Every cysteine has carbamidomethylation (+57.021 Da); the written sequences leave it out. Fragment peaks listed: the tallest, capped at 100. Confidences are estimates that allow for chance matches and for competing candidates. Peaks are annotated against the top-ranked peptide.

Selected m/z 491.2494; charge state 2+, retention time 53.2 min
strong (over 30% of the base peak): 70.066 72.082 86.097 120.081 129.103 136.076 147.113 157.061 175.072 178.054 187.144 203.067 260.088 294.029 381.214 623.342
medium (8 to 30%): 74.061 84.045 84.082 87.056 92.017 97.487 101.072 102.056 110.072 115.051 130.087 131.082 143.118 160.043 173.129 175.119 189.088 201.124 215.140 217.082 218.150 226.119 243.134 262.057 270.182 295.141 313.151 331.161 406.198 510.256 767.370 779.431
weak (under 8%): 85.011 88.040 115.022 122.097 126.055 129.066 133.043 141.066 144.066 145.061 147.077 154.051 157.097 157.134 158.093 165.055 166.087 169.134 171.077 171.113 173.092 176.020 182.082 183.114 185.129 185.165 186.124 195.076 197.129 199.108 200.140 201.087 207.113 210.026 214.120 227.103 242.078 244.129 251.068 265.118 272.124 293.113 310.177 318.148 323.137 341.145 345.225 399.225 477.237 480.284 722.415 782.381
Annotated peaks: 147.113 [y1+ +K], 218.150 [y2+ +A], 381.214 [y3+ +Y], 510.256 [y4+ +E], 623.342 [y5+ +I], 722.415 [y6+ +V], 779.431 [y7+ +G], 203.067 [b2+ +SD], 260.088 [b3+ +G], 129.103 [y1-H2O+], 130.087 [y1-NH3+], 200.140 [y2-H2O+], 201.124 [y2-NH3+], 242.078 [b3-H2O+], 341.145 [b4-H2O+], 175.072 [a2+], 270.182 [GVI internal], 272.124 [DGV internal], 399.225 [GVIE internal], 406.198 [IEY internal], 477.237 [IEYA internal], 72.082 [imm V], 84.045 [imm E-H2O], 84.082 [imm K-NH3], 86.097 [imm L/I], 88.040 [imm D], 102.056 [imm E], 136.076 [imm Y]
Proposed sequence: SDGVIEYAK, 99%
Mods: none | Formula: C43H68N10O16 | Monoisotopic mass: 980.4815 Da | Precursor mass error: +2.8 ppm | Matched intensity: 46% | Backbone bonds with an ion: 7 of 8 | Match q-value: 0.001

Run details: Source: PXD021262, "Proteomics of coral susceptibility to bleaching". The sample: organism: Montipora capitata; material: coral tissue and skeletal matrix. Enzyme: trypsin. How were the spectra acquired? On Q Exactive, using HCD.